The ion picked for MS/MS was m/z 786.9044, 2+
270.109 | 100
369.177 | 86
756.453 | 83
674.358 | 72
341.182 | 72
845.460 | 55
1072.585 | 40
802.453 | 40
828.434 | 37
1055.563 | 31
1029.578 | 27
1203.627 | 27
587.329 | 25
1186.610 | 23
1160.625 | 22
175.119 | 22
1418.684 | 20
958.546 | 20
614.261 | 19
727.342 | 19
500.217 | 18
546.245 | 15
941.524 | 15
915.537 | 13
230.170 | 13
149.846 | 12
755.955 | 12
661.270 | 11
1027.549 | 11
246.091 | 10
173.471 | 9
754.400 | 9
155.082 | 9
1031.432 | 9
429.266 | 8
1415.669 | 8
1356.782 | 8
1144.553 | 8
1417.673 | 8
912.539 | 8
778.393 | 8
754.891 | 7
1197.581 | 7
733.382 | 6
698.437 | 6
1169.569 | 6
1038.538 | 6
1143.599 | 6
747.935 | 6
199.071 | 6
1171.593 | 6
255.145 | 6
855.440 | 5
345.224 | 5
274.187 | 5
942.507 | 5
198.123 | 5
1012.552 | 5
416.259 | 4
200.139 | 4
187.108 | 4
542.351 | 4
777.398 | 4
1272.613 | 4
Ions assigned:
y1 175.119
intact tag 230.170
y2-17 255.145
b2 429.266
b3 542.351
y4 546.245
y5 661.270
b5 698.437
precursor-17^2+ 778.393
b7 912.539
b8 1027.549
y10 1144.553
b9-18 1169.569
y11 1272.613
Putative peptide: (+229.16)-AQLGVVDDC(+57.02)NPR
Chance of being right: 0.85
Also possible: something unlisted (prob. 0.15)
Share of listed intensity explained: 11%; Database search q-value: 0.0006; From protein: Pherophorin domain-containing protein (CHLRE_12g551552v5, A0A2K3D739); Organism: Chlamydomonas reinhardtii; Observed mass: 1571.794 Da; Specificity: one end was not made by the enzyme; Residues whose order the peaks leave open: G4-V5, V6-D7, C9-P11

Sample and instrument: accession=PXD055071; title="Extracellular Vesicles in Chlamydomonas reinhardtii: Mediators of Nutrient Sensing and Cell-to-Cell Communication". The sample under study is from Chlamydomonas reinhardtii. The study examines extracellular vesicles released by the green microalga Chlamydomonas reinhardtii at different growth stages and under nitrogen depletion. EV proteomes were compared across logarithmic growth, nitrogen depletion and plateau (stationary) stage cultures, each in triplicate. The sample: material: extracellular vesicles from culture medium. enzyme=trypsin. MS/MS on Orbitrap Fusion, fragmentation by HCD.